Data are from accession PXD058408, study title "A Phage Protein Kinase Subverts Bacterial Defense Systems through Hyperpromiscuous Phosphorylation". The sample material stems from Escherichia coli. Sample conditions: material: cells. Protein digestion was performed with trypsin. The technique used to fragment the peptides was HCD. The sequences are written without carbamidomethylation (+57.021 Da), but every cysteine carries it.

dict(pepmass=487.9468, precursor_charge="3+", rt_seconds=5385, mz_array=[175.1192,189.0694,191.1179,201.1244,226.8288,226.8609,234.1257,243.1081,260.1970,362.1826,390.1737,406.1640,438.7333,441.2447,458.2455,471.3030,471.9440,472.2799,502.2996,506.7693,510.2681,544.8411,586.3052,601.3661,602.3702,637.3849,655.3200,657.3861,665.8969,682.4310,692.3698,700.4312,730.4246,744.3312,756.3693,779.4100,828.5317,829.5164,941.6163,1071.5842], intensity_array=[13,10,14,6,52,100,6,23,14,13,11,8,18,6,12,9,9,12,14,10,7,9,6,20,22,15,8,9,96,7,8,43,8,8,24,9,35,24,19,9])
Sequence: MGANFLKVVNQIK
Estimated confidence: very high
Next best: none found
Modifications: none | Calculated monoisotopic mass: 1460.8174 Da | Precursor error: +0.8 ppm | Bond coverage: 9 of 12 | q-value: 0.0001 | Protein match: Elongation factor G (fusA, P0A6N0) | Residues: 147-159 | Neutral mass: 1460.819 Da | Stretches of unproven order: A3-N4, N10-Q11, I12-K13
Fragment ions: 189.0694 (b2), 243.1081 (internal GAN), 260.1970 (y2), 441.2447 (internal VVNQ), 502.2996 (y4), 544.8411 (y9²⁺), 601.3661 (y5), 637.3849 (y11²⁺), 657.3861 (y12-NH3²⁺), 665.8969 (y12²⁺), 700.4312 (y6), 828.5317 (y7), 941.6163 (y8)